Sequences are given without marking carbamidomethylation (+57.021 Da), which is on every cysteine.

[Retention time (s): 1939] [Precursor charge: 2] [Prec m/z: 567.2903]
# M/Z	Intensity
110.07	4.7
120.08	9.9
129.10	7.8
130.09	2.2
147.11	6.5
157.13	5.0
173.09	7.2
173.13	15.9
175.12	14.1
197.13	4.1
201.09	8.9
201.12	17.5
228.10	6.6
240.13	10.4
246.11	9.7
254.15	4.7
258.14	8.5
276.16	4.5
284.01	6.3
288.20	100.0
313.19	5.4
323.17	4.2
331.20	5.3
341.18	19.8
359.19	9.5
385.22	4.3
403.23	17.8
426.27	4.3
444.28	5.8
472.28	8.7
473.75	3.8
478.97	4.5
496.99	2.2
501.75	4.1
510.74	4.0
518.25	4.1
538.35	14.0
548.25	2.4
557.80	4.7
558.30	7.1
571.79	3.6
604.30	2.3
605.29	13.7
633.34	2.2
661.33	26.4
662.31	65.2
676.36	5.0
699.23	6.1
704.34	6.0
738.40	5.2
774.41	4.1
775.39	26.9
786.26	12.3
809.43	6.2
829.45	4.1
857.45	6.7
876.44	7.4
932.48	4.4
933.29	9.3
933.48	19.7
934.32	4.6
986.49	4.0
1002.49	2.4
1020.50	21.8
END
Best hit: LSGTLGSDN[Deamidated]LR 0.99
Modifications: deamidation on N9 | Formula: C46H80N14O19 | Theoretical neutral mass: 1132.5724 Da | Explained intensity: 61% | Cleavages seen: 10 of 10 | Protein match: Interferon epsilon (IFNE, Q86WN2) | Location: 131-141 | Organism: Homo sapiens
Labelled peaks: 288.20 [y2]; 662.31 [y6]; 775.39 [y7]; 1020.50 [y10]; 341.18 [b4-18]; 403.23 [y3]; 201.12 [b2]; 173.13 [a2]; 175.12 [y1]; 605.29 [y5]; 240.13 [b3-18]; 246.11 [internal SGT]; 359.19 [b4]; 472.28 [b5]; 258.14 [b3]; 876.44 [y8]; 228.10 [internal SGT-18]; 444.28 [a5]; 331.20 [a4]; 385.22 [y3-18]; 501.75 [y10-18^2]; 518.25 [y4]; 1002.49 [y10-18]

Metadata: The sample under study is from Homo sapiens. Enzymatic digestion was performed using trypsin. Spectra were acquired by HCD fragmentation.